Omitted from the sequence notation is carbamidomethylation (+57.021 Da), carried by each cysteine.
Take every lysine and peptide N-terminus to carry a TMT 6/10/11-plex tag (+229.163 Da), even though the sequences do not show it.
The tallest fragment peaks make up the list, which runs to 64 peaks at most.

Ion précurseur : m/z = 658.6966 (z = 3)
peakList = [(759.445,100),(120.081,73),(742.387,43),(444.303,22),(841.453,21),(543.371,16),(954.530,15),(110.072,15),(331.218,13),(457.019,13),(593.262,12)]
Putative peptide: TIVTDFNIVESTLHR
Probability correct: 99%
Bond coverage: 7 of 14
Protein: Dehydrogenase/reductase SDR family member 9 (dhrs9, Q6PBR3)
Protein positions: 211-225
Observed mass: 1973.068 Da
Matched peaks:
* 742.387 = y6
* 841.453 = y7
* 954.530 = y8
* 331.218 = b1
* 444.303 = b2
* 543.371 = b3
* 759.445 = b5
* 110.072 = Imm-H
* 120.081 = Imm-F

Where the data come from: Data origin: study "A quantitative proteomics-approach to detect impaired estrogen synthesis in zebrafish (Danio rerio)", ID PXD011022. Species sampled: Danio rerio. Experimental condition: material: liver; time: 21 days exposure. The peptides come from proteins digested with trypsin. Note that the instrument was Q Exactive.